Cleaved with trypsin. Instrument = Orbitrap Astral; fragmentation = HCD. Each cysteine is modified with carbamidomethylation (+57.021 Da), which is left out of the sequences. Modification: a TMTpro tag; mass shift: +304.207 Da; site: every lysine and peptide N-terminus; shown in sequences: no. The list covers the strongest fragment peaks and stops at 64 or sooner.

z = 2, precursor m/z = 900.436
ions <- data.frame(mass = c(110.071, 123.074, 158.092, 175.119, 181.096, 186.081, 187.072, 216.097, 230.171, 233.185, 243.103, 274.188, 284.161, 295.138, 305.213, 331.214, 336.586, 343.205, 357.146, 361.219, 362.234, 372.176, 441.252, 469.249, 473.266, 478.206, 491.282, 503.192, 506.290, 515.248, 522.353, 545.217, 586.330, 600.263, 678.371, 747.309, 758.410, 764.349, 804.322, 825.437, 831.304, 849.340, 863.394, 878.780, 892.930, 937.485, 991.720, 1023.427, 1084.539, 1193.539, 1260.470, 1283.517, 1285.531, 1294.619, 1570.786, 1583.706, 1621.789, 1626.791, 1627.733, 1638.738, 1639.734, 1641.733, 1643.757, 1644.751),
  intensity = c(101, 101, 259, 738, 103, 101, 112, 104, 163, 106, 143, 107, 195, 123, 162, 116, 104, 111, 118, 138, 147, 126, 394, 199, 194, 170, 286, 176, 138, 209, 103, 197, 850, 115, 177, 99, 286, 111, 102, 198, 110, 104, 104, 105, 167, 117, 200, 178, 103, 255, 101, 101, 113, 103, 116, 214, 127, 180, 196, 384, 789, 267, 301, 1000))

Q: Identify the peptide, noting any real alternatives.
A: {"SNTAVCVCNESVR": "almost certain, 99%"}

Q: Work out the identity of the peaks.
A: 175.119 y1 | 158.092 y1-NH3 | 1193.539 y10 | 1023.427 y8 | 678.371 b4 | 305.213 tag ion | 361.219 y3 | 506.290 b2 | 937.485 b6 | 343.205 y3-H2O | 274.188 y2 | 863.394 y7 | 747.309 y6-NH3

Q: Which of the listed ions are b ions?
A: b2, b4 and b6.

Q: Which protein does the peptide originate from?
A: Rho GTPase-activating protein 21 (ARHGAP21, Q5T5U3), residues 260 to 272.